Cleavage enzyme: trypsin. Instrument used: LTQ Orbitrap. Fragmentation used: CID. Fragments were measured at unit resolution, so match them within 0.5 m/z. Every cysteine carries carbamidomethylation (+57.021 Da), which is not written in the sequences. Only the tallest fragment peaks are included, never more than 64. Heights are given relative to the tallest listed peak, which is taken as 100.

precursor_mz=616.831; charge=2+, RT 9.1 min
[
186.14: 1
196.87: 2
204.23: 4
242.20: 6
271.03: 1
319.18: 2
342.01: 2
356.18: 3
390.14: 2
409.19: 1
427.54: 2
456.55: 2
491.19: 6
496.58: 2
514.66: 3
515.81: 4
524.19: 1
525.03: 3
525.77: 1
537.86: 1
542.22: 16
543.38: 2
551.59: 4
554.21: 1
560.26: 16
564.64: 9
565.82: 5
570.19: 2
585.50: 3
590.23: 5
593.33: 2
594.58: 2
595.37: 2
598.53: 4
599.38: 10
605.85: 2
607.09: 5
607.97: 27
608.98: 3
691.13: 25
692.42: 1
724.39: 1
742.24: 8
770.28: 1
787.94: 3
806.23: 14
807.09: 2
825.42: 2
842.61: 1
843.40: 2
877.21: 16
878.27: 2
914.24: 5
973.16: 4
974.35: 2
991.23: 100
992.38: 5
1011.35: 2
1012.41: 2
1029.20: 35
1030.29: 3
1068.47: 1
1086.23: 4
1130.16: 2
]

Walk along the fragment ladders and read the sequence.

Precursor m/z 616.831 at 2+ works out to 1231.647 Da neutral mass.

y ladder, read from the C-terminal end, beginning with water plus a proton (19.018):
y? 319.18: +300.16 = a gap that could be H + Y, or N + W
y? 491.19: +172.01 = a gap that could be A + T, or D + G
y? 590.23: +99.04 = V
y? 691.13: +100.90 = T
y? 806.23: +115.10 = D
y? 877.21: +70.98 = A
y? 991.23: +114.02 = N
The gap from the last y ion to the whole peptide (MH+) is 241.42, which corresponds to a gap that could be K/Q + L/I

Reading from the N-terminal end, the b series starts at a proton (1.007):
b2 242.20: +241.19 = a gap that could be K/Q + L/I
b3 356.18: +113.98 = N
b? 542.22: +186.04 = a gap that could be W, or A + D, or E + G, or S + V
b? 742.24: +200.02 = a gap that could be A + E, or L/I + S, or T + V
b? 843.40: +101.16 = T
b? 914.24: +70.84 = A
b? 1029.20: +114.96 = D
b? 1086.23: +57.03 = G
Step from the final b ion to the whole peptide (MH+ - H2O): 128.41 = K/Q

Putting the steps together: <241.19>NADTVTADG(K/Q). This is not a full sequence.

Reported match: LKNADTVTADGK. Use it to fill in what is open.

- LK: calculated 241.179, observed 241.19
Total: 1231.641 Da calculated, 1231.647 Da from the precursor.

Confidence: near certain, 99%
Assignments: 242.20 = b(2); 319.18 = y(3); 356.18 = b(3); 491.19 = y(5); 525.03 = b(5)-NH3; 542.22 = b(5); 543.38 = b(5) 13C; 560.26 = y(11)^2; 590.23 = y(6); 607.97 = parent-H2O^2; 691.13 = y(7); 742.24 = b(7); 806.23 = y(8); 807.09 = y(8) 13C; 843.40 = b(8); 877.21 = y(9); 878.27 = y(9) 13C; 914.24 = b(9); 973.16 = y(10)-H2O; 991.23 = y(10); 992.38 = y(10) 13C; 1029.20 = b(10); 1030.29 = b(10) 13C; 1086.23 = b(11)